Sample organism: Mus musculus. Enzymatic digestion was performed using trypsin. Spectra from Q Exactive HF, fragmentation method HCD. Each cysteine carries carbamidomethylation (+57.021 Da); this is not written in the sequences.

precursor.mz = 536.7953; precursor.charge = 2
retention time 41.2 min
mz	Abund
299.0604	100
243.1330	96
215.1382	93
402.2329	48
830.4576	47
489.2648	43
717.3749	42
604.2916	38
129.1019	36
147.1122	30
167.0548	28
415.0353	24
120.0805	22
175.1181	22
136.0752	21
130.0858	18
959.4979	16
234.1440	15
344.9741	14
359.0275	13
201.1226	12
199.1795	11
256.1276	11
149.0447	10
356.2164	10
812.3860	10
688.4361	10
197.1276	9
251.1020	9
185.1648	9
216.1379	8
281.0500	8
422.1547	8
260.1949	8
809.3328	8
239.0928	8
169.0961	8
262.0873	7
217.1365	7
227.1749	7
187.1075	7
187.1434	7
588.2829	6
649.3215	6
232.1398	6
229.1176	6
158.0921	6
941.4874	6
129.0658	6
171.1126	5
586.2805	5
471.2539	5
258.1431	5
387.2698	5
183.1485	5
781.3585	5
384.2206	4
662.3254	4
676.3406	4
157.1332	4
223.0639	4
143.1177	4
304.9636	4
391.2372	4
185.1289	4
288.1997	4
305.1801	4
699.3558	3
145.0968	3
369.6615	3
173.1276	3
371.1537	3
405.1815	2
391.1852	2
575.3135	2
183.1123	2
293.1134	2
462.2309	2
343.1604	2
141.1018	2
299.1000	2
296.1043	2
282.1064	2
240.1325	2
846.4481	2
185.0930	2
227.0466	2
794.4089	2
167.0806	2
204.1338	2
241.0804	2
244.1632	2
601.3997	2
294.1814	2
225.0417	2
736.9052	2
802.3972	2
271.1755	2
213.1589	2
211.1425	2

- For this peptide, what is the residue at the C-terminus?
  K, that is, lysine.

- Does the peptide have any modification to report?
  None to report.

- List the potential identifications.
  IEILDSPASK (prob. 0.99)

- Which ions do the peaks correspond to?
  y1-H2O (129.10) | y1-NH3 (130.09) | internal-PA-CO (141.10) | y1 (147.11) | internal-SP-H2O (167.08) | internal-PA (169.10) | internal-SP (185.09) | internal-IL-CO (199.18) | internal-LD-CO (201.12) | a2 (215.14) | internal-IL (227.17) | internal-LD (229.12) | y2 (234.14) | b2 (243.13) | internal-SPA (256.13) | y3 (305.18) | internal-SPAS (343.16) | b3 (356.22) | internal-DSPA (371.15) | y4-H2O (384.22) | y4 (402.23) | y5-H2O (471.25) | y5 (489.26) | y6-H2O (586.28) | y6 (604.29) | y7 (717.37) | y8 (830.46) | y9-H2O (941.49) | y9 (959.50)

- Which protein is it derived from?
  NOP protein chaperone 1 (Nopchap1, Q9CX66), residues 172 to 181.

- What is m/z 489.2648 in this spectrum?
  At m/z 489.2648: y5, corresponding to the last 5 residues (SPASK), charge 1+.

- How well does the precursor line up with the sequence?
  Referenced to the computed m/z of 536.7979, the error is -4.8 ppm.